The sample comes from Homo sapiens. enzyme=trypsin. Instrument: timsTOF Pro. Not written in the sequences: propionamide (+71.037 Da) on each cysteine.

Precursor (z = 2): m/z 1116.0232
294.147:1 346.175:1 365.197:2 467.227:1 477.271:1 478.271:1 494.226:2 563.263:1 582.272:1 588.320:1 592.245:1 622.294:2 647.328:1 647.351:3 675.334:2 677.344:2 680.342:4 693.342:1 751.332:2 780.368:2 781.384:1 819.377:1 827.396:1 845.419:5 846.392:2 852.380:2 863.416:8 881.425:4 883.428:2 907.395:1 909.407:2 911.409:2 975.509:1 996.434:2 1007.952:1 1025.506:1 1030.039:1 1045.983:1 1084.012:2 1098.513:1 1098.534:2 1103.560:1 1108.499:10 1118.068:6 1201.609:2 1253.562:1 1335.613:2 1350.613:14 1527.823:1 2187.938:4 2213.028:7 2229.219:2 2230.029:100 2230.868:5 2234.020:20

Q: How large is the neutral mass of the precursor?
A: M = (m/z − 1.00728) × 2 = 2230.032 Da.

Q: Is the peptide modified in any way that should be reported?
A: The answer is yes: oxidation on M20.

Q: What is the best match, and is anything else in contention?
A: {"YSILSESTPGSLSGTEQAEM[Oxidation]K": "confident, 99%"}

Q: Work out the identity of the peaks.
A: 294.147 -> y2, 346.175 -> b3-H2O, 477.271 -> b4, 494.226 -> y4, 622.294 -> y5, 675.334 -> b6-H2O, 693.342 -> b6, 751.332 -> y6, 780.368 -> b7, 852.380 -> y7, 863.416 -> b8-H2O, 881.425 -> b8, 909.407 -> y8, 996.434 -> y9, 1025.506 -> y20-H2O++, 1253.562 -> y12, 1350.613 -> y13